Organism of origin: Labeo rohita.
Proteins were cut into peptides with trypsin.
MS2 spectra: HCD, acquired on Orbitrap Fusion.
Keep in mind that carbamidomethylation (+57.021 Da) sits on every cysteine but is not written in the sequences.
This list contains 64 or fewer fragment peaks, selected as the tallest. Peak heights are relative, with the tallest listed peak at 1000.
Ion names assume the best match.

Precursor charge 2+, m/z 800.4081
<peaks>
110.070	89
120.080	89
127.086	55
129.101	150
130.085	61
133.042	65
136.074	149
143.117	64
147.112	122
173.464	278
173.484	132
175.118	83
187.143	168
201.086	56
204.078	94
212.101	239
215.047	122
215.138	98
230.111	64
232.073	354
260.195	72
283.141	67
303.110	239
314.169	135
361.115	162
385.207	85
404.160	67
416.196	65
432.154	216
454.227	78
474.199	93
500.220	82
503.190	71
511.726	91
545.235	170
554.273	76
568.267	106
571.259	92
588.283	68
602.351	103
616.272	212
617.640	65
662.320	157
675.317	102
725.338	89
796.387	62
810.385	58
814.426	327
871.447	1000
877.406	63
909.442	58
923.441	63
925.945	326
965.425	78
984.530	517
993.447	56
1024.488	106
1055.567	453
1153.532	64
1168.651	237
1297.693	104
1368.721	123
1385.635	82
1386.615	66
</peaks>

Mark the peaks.
y1-H2O+ at 129.101, y1-NH3+ at 130.085, imm. C(cam) at 133.042, y1+ at 147.112, AE internal at 201.086, a2+ at 204.078, b2+ at 232.073, y2+ at 260.195, b3+ at 303.110, AEL internal at 314.169, CAE internal at 361.115, AELA internal at 385.207, a4+ at 404.160, b4+ at 432.154, CAEL internal at 474.199, b5+ at 545.235, y5+ at 602.351, b6+ at 616.272, y7+ at 814.426, y8+ at 871.447, y9+ at 984.530, y10+ at 1055.567, y11+ at 1168.651, y12+ at 1297.693, y13+ at 1368.721

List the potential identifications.
ACAELALGPDNEVLK
Confidence: 0.99